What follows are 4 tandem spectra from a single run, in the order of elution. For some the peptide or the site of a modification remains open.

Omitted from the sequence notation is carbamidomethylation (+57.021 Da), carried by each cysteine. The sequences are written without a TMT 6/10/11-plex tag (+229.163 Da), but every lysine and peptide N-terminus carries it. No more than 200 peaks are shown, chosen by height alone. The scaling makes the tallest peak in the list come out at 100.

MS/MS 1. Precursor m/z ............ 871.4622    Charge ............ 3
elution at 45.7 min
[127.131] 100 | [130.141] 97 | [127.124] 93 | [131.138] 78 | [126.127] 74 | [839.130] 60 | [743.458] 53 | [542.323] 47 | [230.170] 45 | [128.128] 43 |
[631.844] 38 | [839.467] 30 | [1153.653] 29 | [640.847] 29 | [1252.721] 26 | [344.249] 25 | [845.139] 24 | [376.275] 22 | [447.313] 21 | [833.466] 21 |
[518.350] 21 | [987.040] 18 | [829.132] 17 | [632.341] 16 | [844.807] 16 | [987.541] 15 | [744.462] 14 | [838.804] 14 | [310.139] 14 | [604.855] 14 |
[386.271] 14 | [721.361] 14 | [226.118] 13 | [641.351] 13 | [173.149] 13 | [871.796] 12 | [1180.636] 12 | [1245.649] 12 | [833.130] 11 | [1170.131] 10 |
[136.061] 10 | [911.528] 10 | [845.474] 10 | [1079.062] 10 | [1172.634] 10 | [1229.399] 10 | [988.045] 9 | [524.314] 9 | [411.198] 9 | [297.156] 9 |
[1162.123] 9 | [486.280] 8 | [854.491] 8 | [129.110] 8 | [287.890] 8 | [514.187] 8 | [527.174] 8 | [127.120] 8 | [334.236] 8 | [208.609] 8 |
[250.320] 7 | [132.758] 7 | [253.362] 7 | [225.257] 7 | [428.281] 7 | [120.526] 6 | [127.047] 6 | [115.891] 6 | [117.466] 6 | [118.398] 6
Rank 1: RSS[Phospho]PSARPPDVPGQQPQAAK
Assignment confidence: 80%
Other possibilities: RS[Phospho]SPSARPPDVPGQQPQAAK, probability 5%
Protein's organism: Homo sapiens
Labelled peaks for the first candidate: 376.275 [y1], 447.313 [y2], 518.350 [y3], 743.458 [y5], 1153.653 [y9], 1252.721 [y10], 987.040 [y17(2+)], 386.271 [b1], 854.491 [y6-17], 542.323 [b3-98], 631.844 [b10-98(2+)], 721.361 [b11-18(2+)], 838.804 [prec-98(3+)], 226.118 [int(QP)], 297.156 [int(PQA)], 310.139 [int(PPD)], 411.198 [int(PGQQ)], 230.170 [intact tag], 126.127 [reporter ion], 127.120 [reporter ion], 127.124 [reporter ion], 127.131 [reporter ion], 128.128 [reporter ion], 130.141 [reporter ion], 131.138 [reporter ion], 632.341 [b10-98(2+)+i], 744.462 [y5+i], 987.541 [y17(2+)+i], 988.045 [y17(2+)+2i]

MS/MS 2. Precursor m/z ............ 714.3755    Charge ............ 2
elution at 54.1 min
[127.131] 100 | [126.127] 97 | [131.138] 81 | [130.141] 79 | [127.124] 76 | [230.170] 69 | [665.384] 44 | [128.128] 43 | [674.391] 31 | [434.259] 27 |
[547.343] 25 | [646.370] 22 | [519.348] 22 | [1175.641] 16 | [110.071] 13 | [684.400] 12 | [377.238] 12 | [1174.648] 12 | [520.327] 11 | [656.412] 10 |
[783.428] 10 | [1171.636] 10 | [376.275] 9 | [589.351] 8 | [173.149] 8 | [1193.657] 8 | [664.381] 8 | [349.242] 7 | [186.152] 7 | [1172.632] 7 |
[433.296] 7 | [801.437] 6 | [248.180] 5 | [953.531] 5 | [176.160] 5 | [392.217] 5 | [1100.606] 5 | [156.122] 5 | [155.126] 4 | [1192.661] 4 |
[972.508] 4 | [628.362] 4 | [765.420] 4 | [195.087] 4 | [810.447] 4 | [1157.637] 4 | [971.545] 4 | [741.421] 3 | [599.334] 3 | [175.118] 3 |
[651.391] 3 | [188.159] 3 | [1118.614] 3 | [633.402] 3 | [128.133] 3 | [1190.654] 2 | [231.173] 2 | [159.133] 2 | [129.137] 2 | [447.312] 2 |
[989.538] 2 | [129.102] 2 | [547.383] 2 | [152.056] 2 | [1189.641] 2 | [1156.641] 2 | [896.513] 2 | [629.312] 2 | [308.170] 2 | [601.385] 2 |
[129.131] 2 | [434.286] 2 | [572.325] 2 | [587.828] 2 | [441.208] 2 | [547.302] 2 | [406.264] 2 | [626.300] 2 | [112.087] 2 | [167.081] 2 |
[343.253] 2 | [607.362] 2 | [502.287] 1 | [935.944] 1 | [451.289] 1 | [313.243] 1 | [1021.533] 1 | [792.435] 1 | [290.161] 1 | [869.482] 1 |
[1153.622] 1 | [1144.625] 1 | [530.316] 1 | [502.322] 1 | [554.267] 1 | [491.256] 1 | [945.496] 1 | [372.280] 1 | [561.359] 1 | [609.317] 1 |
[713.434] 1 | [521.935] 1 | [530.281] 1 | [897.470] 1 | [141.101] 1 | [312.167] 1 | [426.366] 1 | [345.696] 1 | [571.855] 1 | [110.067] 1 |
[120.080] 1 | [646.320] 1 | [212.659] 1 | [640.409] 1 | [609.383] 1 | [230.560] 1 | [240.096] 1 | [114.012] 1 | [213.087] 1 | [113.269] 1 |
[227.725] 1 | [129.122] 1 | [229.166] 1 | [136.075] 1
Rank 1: FGLHGS[Phospho]SGK
Assignment confidence: 99%
Explained intensity: 75%; Protein's organism: Homo sapiens
Labelled peaks: 376.275 [y1], 433.296 [y2], 520.327 [y3], 441.208 [y6(2+)], 377.238 [b1], 434.259 [b2], 547.343 [b3], 684.400 [b4], 741.421 [b5], 502.322 [y3-18], 589.351 [y4-98], 646.370 [y5-98], 783.428 [y6-98], 392.217 [y6-98(2+)], 896.513 [y7-98], 953.531 [y8-98], 810.447 [b6-98], 897.470 [b7-98], 349.242 [a1], 406.264 [a2], 519.348 [a3], 665.384 [prec-98(2+)], 195.087 [int(HG)], 308.170 [int(GLH)], 110.071 [immonium H], 120.080 [immonium F], 230.170 [intact tag], 126.127 [reporter ion], 127.124 [reporter ion], 127.131 [reporter ion], 128.128 [reporter ion], 128.133 [reporter ion], 129.131 [reporter ion], 129.137 [reporter ion], 130.141 [reporter ion], 131.138 [reporter ion], 231.173 [intact tag+i]

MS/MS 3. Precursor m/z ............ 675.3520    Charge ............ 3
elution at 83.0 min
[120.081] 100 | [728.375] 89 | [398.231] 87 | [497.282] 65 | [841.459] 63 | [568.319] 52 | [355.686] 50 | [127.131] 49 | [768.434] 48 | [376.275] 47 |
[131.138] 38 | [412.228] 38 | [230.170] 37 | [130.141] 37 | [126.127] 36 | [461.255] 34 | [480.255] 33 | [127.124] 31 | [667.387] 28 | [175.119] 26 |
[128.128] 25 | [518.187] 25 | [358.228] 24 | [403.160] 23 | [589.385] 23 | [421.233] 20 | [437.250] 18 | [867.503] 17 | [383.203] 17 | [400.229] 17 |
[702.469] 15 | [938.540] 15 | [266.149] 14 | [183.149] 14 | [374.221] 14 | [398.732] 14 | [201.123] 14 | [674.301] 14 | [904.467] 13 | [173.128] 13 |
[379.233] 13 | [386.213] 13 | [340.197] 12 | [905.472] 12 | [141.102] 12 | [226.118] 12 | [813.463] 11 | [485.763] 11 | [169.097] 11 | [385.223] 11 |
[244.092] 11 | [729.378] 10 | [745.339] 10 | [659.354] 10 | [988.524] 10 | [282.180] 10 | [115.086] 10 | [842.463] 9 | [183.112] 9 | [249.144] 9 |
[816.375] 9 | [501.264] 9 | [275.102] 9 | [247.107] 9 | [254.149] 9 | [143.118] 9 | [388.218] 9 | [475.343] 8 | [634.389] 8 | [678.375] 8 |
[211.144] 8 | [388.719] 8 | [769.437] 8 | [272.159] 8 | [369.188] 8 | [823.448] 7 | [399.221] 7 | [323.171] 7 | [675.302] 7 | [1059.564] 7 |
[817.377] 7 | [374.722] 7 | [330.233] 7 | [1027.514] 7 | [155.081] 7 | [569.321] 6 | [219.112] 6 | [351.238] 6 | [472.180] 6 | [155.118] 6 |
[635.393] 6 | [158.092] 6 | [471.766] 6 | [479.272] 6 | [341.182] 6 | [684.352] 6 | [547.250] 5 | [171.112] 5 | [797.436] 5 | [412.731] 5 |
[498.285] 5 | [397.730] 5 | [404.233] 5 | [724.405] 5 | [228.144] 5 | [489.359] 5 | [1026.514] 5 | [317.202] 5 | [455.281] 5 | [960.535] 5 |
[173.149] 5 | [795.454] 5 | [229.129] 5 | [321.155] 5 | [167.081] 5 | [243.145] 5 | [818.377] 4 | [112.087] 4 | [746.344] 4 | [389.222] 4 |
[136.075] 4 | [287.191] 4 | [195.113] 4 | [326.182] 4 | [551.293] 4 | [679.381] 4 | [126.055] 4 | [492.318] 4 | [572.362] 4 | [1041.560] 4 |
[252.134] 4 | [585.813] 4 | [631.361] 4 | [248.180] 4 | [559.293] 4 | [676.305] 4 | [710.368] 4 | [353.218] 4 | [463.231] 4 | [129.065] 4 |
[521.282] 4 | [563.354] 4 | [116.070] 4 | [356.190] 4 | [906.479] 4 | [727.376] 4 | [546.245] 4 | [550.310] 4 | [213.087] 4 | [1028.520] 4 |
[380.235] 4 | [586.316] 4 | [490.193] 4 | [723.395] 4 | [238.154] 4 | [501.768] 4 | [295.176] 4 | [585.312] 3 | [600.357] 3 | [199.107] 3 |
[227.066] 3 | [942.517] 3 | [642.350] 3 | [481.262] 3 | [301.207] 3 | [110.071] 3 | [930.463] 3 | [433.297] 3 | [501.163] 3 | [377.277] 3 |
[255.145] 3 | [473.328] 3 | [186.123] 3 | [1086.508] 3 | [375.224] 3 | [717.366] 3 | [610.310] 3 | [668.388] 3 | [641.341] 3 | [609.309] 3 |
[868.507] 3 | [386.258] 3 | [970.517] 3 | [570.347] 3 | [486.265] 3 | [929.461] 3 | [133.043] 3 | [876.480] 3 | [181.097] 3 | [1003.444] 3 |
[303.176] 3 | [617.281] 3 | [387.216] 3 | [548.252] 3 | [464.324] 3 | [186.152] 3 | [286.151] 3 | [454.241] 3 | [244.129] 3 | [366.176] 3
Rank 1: SSGPTS[Phospho]LFAVTVAPPGAR
Assignment confidence: 95%
Explained intensity: 52%; Protein's organism: Homo sapiens
Labelled peaks: 175.119 [y1], 303.176 [y3], 400.229 [y4], 497.282 [y5], 249.144 [y5(2+)], 568.319 [y6], 667.387 [y7], 768.434 [y8], 867.503 [y9], 938.540 [y10], 317.202 [b1], 404.233 [b2], 461.255 [b3], 659.354 [b5], 1086.508 [b8], 158.092 [y1-17], 228.144 [y2-18], 229.129 [y2-17], 286.151 [y3-17], 383.203 [y4-17], 480.255 [y5-17], 551.293 [y6-17], 641.341 [b5-18], 728.375 [b6-98], 841.459 [b7-98], 988.524 [b8-98], 1059.564 [b9-98], 631.361 [a5], 129.065 [int(GA)], 141.102 [int(AP-28)], 143.118 [int(AV-28)], 155.081 [int(GP)], 169.097 [int(AP)], 171.112 [int(AV)], 173.128 [int(VT-28)], 181.097 [int(PT-18)], 183.112 [int(VT-18)], 195.113 [int(PP)], 199.107 [int(PT)], 201.123 [int(VT)], 219.112 [int(FA)], 226.118 [int(PGA)], 252.134 [int(PPG)], 254.149 [int(AVT-18)], 266.149 [int(APP)], 272.159 [int(AVT)], 323.171 [int(APPG)], 112.087 [immonium R-17], 120.081 [immonium F], 230.170 [intact tag], 126.127 [reporter ion], 127.124 [reporter ion], 127.131 [reporter ion], 128.128 [reporter ion], 130.141 [reporter ion], 131.138 [reporter ion], 481.262 [y5-17+i], 498.285 [y5+i], 569.321 [y6+i], 668.388 [y7+i], 729.378 [b6-98+i], 769.437 [y8+i], 842.463 [b7-98+i], 868.507 [y9+i]

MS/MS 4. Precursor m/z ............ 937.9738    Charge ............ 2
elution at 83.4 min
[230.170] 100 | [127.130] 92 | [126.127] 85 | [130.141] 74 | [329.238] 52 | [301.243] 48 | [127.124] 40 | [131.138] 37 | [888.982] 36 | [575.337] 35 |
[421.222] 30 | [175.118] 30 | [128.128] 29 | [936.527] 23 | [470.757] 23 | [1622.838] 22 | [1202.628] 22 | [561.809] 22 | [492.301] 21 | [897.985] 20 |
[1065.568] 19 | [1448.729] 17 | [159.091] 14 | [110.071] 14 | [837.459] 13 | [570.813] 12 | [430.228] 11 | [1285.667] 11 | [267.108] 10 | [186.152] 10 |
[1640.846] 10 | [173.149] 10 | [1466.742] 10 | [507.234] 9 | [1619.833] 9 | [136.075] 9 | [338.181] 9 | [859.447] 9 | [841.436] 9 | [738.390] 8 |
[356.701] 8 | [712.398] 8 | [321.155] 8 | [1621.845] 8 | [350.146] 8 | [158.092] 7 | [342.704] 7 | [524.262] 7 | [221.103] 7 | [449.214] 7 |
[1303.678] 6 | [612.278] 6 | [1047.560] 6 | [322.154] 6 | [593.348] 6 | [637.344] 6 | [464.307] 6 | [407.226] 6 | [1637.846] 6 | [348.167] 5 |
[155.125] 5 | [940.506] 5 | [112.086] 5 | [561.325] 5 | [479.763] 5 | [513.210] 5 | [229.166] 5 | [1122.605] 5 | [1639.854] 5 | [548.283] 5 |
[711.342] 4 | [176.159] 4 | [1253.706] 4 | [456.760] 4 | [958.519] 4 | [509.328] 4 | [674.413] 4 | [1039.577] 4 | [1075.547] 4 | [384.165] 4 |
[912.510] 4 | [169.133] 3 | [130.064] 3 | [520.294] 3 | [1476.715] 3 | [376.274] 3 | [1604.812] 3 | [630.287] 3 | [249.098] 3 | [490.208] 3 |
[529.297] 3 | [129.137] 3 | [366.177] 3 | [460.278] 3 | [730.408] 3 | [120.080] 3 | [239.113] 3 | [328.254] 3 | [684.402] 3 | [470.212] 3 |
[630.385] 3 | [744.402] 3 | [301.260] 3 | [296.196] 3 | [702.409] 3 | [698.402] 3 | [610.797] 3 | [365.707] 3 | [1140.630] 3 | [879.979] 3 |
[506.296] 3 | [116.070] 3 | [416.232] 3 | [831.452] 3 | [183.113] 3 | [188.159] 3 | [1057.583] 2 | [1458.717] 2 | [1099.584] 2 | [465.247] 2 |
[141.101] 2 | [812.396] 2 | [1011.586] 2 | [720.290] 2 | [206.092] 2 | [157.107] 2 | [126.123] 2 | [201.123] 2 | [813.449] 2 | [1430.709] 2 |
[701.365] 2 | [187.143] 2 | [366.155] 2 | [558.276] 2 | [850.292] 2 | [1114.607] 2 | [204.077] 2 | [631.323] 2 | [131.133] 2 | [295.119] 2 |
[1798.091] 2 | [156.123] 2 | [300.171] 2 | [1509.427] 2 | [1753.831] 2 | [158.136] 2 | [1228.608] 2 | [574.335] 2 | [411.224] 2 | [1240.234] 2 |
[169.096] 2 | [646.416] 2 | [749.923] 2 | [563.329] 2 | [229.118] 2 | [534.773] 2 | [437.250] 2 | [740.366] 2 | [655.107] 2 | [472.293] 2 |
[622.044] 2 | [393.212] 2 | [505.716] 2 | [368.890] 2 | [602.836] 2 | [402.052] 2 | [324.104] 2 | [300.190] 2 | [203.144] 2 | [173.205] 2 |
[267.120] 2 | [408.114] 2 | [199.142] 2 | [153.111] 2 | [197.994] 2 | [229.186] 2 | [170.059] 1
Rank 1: VYT[Phospho]HEVVTLWYR
Assignment confidence: 99%
Explained intensity: 66%; Protein's organism: Homo sapiens
Labelled peaks: 175.118 [y1], 338.181 [y2], 524.262 [y3], 637.344 [y4], 738.390 [y5], 837.459 [y6], 1065.568 [y8], 1202.628 [y9], 329.238 [b1], 492.301 [b2], 157.107 [y1-18], 158.092 [y1-17], 321.155 [y2-17], 507.234 [y3-17], 1047.560 [y8-18], 1285.667 [y10-98], 1448.729 [y11-98], 575.337 [b3-98], 712.398 [b4-98], 841.436 [b5-98], 940.506 [b6-98], 470.757 [b6-98(2+)], 1039.577 [b7-98], 520.294 [b7-98(2+)], 1140.630 [b8-98], 570.813 [b8-98(2+)], 610.797 [b8-18(2+)], 1253.706 [b9-98], 301.243 [a1], 464.307 [a2], 888.982 [prec-98(2+)], 183.113 [int(VT-18)], 199.142 [int(VV)], 201.123 [int(VT)], 229.118 [int(EV)], 239.113 [int(HE-28)], 249.098 [int(HE-18)], 267.108 [int(HE)], 300.171 [int(LW)], 300.190 [int(VVT)], 322.154 [int(WY-28)], 348.167 [int(HEV-18)], 350.146 [int(WY)], 366.177 [int(HEV)], 465.247 [int(HEVV)], 110.071 [immonium H], 112.086 [immonium R-17], 136.075 [immonium Y], 159.091 [immonium W], 230.170 [intact tag], 126.123 [reporter ion], 126.127 [reporter ion], 127.124 [reporter ion], 127.130 [reporter ion], 128.128 [reporter ion], 129.137 [reporter ion], 130.141 [reporter ion], 131.133 [reporter ion], 131.138 [reporter ion]

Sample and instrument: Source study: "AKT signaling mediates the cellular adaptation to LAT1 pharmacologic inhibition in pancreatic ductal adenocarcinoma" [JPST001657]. The sample was obtained from Homo sapiens. The peptides come from proteins digested with trypsin. What were the spectra measured on? Q Exactive.